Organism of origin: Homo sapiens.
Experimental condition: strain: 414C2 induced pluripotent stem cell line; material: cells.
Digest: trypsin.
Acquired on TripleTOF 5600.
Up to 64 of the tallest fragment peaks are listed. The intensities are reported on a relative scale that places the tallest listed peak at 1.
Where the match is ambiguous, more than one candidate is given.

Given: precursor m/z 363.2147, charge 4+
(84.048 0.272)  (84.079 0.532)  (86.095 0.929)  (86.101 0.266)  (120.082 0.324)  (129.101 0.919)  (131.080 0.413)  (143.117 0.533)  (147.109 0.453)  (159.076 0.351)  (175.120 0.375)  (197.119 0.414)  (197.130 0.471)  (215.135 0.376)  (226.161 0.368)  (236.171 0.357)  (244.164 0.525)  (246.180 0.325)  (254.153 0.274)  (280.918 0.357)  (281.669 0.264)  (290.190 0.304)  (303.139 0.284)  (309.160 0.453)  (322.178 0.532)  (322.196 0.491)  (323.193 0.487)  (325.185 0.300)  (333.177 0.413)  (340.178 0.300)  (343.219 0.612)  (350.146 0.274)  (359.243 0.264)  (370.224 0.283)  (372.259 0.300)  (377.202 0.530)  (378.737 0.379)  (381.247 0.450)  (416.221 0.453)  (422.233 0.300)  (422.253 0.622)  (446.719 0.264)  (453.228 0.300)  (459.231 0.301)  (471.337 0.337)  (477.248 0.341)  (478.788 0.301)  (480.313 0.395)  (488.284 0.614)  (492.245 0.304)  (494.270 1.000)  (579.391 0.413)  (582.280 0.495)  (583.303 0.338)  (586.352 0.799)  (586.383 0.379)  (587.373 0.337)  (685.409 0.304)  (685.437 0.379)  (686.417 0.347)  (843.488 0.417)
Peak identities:
y2 +PK: 244.164
y3 +K: 372.259
y4 +V: 471.337
y4++: 236.171
y5 +D: 586.352
y6 +V: 685.437
y6++: 343.219
y7++ +A: 378.737
y8 +S: 843.488
y8++: 422.253
y9++ +I: 478.788
b5: 494.270
y1-H2O: 129.101
y7-NH3++: 370.224
b5-NH3: 477.248
internal-PNI: 325.185
imm L/I: 86.095
Suggested sequence: GKPPNISAVDVKPK
Confidence: 99%
Mods: none; Calculated mass: 1448.8351 Da; Precursor error: -3.7 ppm; Explained intensity: 35%; Bond coverage: 8 of 13; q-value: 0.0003; From protein: Sal-like protein 4 (SALL4, Q9UJQ4); Organism: Homo sapiens; Measured neutral mass: 1448.830 Da